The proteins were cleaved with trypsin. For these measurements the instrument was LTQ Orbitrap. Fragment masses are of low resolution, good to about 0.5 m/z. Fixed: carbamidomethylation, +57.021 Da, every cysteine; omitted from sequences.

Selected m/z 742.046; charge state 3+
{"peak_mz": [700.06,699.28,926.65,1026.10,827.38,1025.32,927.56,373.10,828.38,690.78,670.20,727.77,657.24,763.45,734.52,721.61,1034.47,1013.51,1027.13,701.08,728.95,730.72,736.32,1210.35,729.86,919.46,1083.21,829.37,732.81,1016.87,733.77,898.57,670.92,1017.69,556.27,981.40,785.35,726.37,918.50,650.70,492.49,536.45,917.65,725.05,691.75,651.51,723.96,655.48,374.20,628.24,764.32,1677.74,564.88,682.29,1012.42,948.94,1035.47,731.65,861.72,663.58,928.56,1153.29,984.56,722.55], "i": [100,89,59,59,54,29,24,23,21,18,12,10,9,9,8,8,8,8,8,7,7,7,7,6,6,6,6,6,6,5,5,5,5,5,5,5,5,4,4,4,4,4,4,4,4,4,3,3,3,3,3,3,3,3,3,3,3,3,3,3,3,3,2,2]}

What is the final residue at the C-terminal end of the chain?
Residue: arginine (R).

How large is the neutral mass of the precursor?
Neutral mass: 2223.116 Da; formula: (m/z − 1.00728) × 3.

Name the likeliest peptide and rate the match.
RTDGRPQLFGPGDGAPVNVDR [0.99]

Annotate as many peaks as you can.
ion	m/z
b3	373.10
b3 isotope	374.20
b9^2+	536.45
b10^2+	564.88
y6-NH3	682.29
b13-NH3^2+ or b13-H2O^2+	690.78
y6	699.28
b14^2+	727.77
b15^2+	763.45
y8	827.38
y8 isotope	828.38
b18^2+	918.50
y18^2+	926.65
y10-H2O	981.40
b20^2+ or y20-H2O^2+	1025.32
y20^2+	1034.47